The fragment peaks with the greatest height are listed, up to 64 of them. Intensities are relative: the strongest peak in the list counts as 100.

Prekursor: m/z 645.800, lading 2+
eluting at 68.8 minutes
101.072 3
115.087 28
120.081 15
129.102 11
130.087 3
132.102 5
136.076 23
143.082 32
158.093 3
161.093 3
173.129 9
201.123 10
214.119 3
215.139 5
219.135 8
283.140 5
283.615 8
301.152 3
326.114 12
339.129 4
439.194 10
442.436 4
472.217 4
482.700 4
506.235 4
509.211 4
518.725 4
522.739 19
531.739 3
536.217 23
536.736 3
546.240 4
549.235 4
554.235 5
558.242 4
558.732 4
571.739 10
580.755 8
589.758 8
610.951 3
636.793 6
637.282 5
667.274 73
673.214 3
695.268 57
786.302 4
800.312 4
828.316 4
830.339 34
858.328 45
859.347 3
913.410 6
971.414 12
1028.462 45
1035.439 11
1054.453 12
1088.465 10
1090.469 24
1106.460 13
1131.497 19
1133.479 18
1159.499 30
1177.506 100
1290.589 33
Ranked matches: {"AAASINEYLTSI + a calcium ion in place of two protons (+37.947 Da) (site open)": "90%"}
Source protein: NADPH-dependent glutamate synthase (sudA, A0A0B7GTF1); Location: 489-500; Neutral mass: 1289.585 Da
Peak assignments:
m/z 132.102: y1
m/z 219.135: y2
m/z 143.082: b2
m/z 214.119: b3
m/z 301.152: b4
m/z 695.268: b7
m/z 858.328: b8
m/z 971.414: b9
m/z 1159.499: b11
m/z 201.123: y2-H2O
m/z 859.347: y7-H2O
m/z 1131.497: y10-NH3
m/z 283.140: b4-H2O
m/z 1054.453: b10-H2O
m/z 115.087: a2
m/z 667.274: a7
m/z 830.339: a8
m/z 636.793: precursor-H2O^2
m/z 637.282: precursor-NH3^2
m/z 1290.589: precursor
m/z 136.076: immonium Y

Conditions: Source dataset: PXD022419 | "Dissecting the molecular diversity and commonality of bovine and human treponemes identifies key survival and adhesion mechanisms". Protease: trypsin. Instrument = Q Exactive.